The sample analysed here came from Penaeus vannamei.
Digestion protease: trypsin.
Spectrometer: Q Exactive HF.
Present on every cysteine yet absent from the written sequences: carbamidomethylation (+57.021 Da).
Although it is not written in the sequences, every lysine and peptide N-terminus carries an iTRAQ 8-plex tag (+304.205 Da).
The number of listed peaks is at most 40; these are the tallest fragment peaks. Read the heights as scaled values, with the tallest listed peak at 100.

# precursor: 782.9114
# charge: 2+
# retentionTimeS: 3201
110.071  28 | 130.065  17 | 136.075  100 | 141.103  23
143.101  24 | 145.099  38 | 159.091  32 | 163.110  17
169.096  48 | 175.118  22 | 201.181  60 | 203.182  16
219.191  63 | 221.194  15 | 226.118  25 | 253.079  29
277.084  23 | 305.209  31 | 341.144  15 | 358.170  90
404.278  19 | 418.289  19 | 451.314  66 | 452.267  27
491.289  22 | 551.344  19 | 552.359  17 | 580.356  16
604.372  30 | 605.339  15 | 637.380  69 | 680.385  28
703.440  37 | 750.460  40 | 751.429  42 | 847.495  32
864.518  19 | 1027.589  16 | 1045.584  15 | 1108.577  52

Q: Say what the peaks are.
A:
226.118	internal-PAG
305.209	intact tag
341.144	y4-NH3
358.170	y4
551.344	b2
680.385	b3
751.429	b4
864.518	b5
1108.577	b7

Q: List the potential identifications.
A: FVEAIEDVPAGN (0.99)

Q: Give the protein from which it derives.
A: Elongation factor 2 (C7M84_017234, A0A423SKS4), residues 445 to 456; the same sequence is also encoded elsewhere (other genes: 2).

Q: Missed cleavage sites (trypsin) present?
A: None.